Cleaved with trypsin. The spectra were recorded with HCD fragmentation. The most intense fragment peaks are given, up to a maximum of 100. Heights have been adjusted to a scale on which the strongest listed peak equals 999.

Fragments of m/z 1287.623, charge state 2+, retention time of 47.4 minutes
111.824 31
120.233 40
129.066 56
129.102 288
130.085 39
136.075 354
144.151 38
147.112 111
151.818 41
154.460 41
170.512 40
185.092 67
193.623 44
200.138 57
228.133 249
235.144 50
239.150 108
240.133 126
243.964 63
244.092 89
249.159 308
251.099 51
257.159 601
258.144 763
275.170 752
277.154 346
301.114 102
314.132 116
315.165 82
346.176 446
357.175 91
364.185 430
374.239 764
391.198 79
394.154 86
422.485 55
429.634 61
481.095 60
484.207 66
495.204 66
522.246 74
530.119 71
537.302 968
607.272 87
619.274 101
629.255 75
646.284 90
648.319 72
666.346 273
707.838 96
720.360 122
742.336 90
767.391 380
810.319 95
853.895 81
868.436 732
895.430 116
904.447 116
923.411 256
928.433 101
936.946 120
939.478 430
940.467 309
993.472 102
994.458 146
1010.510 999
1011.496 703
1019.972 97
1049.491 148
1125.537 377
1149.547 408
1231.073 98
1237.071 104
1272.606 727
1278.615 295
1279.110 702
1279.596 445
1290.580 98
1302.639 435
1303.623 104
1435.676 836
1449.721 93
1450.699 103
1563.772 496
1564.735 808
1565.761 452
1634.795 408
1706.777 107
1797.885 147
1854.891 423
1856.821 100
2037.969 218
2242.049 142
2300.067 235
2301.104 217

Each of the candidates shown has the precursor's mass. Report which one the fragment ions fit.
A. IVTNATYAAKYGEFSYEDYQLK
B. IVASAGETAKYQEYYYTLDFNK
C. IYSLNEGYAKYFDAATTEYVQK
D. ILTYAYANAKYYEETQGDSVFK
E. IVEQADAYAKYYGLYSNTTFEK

Option C.

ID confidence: confident
Labelled peaks: 129.10 is y1-18, 130.09 is y1-17, 136.08 is imm Y, 147.11 is y1, 200.14 is AK internal, 228.13 is LN internal, 244.09 is NE internal, 249.16 is a2, 257.16 is y2-18, 258.14 is y2-17, 275.17 is y2, 277.15 is b2, 301.11 is NEG internal, 315.17 is SLN internal, 346.18 is b3-18, 357.18 is LNE internal, 364.19 is b3, 374.24 is y3, 391.20 is YVQ internal, 495.20 is TTEY internal, 537.30 is y4, 666.35 is y5, 720.36 is b6, 767.39 is y6, 853.90 is b15(2+), 868.44 is y7, 895.43 is b16-18(2+), 904.45 is b16(2+), 923.41 is b8-17, 939.48 is y8, 993.47 is b9-18, 994.46 is b9-17, 1010.51 is y9, 1011.50 is b9, 1049.49 is y18(2+), 1125.54 is y10, 1149.55 is y20(2+), 1231.07 is y21(2+), 1272.61 is y11, 1278.62 is precursor-18(2+), 1279.11 is precursor-17(2+), 1302.64 is b11, 1435.68 is y12, 1449.72 is b12, 1563.77 is y13, 1564.74 is b13, 1634.80 is y14, 1706.78 is b15, 1797.89 is y15, 1854.89 is y16, 2037.97 is b18, 2300.07 is b20